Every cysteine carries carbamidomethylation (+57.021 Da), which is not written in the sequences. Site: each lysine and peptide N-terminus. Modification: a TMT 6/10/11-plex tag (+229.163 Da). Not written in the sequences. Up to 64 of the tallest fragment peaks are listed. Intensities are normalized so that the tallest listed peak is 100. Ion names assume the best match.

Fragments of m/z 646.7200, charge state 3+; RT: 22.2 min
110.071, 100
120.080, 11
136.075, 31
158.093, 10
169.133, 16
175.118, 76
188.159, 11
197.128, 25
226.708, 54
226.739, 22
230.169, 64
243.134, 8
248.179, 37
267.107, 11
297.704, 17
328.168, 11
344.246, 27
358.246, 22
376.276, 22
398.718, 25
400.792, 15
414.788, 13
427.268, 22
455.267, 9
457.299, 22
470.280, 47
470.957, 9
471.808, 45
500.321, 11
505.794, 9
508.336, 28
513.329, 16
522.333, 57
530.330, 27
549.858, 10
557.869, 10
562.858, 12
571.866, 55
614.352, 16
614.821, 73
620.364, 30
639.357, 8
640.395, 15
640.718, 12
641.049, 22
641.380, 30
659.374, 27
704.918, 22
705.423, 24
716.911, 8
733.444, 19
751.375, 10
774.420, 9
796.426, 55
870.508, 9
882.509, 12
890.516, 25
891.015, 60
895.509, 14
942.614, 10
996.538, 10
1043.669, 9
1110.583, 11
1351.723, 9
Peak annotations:
y(1) +R 175.118
y(4) +ILE 530.330
y(5) +E 659.374
y(6) +H 796.426
y(6)²⁺ 398.718
y(8) +TV 996.538
y(9) +N 1110.583
y(12) +GAL 1351.723
b(3)²⁺ +KGA 358.246
b(4)²⁺ +L 414.788
b(5) +N 942.614
b(5)²⁺ 471.808
b(6) +T 1043.669
b(6)²⁺ 522.333
b(7)²⁺ +V 571.866
b(8)²⁺ +H 640.395
b(9)²⁺ +E 704.918
y(1)-NH3 158.093
b(6)-H2O²⁺ 513.329
b(7)-H2O²⁺ 562.858
precursor-H2O³⁺ 640.718
precursor-NH3³⁺ 641.049
EI internal 243.134
HE internal 267.107
Imm-H 110.071
intact tag 230.169
precursor-NH3³⁺ iso1 641.380
b(9)²⁺ iso1 705.423
Best match: KGALNTVHEILER - confident
Modified residues: only the fixed ones | Chemical formula: C80[13C]8H150N22[15N]2O24 | Monoisotopic mass: 1937.1464 Da | Error: -4.2 ppm | Share of listed intensity explained: 51% | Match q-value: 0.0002

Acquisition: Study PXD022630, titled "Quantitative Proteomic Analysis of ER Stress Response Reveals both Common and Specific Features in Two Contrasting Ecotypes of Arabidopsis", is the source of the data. The sample was obtained from Arabidopsis thaliana. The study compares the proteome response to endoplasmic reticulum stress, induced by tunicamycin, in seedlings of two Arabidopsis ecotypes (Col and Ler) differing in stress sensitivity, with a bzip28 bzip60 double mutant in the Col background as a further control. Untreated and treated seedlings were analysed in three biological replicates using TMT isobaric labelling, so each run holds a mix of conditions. Sample conditions: material: whole seedlings. Proteins were cut into peptides with trypsin. Mass spectrometer: Q Exactive. Fragmentation method: HCD.